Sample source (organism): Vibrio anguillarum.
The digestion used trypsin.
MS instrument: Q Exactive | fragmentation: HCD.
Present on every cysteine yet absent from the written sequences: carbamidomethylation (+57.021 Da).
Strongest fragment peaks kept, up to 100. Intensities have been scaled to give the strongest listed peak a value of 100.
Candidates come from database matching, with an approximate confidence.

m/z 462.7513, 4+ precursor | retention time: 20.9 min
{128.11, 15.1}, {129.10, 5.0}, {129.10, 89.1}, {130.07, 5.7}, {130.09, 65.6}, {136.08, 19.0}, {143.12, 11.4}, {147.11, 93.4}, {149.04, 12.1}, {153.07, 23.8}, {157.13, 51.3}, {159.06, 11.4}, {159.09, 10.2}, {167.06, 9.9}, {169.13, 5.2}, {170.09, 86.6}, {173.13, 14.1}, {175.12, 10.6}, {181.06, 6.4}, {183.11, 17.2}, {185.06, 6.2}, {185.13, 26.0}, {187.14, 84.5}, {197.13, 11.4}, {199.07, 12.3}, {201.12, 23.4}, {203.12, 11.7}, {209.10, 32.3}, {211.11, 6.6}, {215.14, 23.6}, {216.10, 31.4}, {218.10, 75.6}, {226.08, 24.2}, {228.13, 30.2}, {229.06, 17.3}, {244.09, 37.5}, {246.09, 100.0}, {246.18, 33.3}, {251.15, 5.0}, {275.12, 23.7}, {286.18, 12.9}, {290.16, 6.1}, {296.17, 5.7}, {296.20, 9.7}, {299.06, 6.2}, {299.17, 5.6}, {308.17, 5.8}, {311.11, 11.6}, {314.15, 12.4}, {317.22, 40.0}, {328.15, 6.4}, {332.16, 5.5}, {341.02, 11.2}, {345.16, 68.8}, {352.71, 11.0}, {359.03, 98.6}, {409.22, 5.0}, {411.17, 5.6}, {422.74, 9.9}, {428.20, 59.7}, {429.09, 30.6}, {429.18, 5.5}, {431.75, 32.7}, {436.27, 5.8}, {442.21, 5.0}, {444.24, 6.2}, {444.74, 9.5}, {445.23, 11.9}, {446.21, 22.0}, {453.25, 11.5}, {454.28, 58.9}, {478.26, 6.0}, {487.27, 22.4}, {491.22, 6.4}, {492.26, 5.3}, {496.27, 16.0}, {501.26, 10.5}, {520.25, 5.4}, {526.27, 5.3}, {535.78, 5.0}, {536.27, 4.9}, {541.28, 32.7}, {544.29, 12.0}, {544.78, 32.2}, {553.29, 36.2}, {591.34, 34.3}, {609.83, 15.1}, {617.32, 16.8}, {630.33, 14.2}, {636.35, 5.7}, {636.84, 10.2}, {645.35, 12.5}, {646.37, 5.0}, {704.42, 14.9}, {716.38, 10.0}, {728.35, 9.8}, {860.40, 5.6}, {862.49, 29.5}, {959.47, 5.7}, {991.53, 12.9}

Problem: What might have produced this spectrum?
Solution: NMVTIALNEGTLHHAVK
Confidence: 0.99

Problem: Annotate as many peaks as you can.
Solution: 129.10 = y1-H2O, 130.09 = y1-NH3, 147.11 = y1, 157.13 = internal-IA-CO, 173.13 = internal-VT-CO, 183.11 = internal-VT-H2O, 185.13 = internal-IA, 187.14 = internal-TI-CO, 197.13 = internal-TI-H2O, 201.12 = internal-VT, 209.10 = internal-HA, 215.14 = internal-TI, 216.10 = internal-NE-CO, 218.10 = a2, 226.08 = internal-NE-H2O, 228.13 = internal-LN, 229.06 = b2-NH3, 244.09 = internal-NE, 246.09 = b2, 246.18 = y2, 251.15 = internal-LH, 275.12 = internal-HH, 286.18 = internal-TIA, 296.17 = y5^2, 299.17 = internal-ALN, 308.17 = internal-HAV, 314.15 = internal-MVT-H2O, 317.22 = y3, 332.16 = internal-MVT, 345.16 = b3, 352.71 = y6^2, 409.22 = internal-GTLH, 422.74 = y8-H2O^2, 428.20 = b4-H2O, 429.18 = b4-NH3, 431.75 = y8^2, 436.27 = y4-H2O, 445.23 = internal-HHAV, 446.21 = b4, 454.28 = y4, 487.27 = y9-H2O^2, 496.27 = y9^2, 541.28 = b5-H2O, 544.29 = y10-H2O^2, 544.78 = y10-NH3^2, 553.29 = y10^2, 591.34 = y5, 609.83 = y11^2, 630.33 = b6, 636.35 = y12-H2O^2, 636.84 = y12-NH3^2, 645.35 = y12^2, 704.42 = y6, 862.49 = y8, 991.53 = y9

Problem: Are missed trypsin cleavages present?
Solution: The peptide contains none.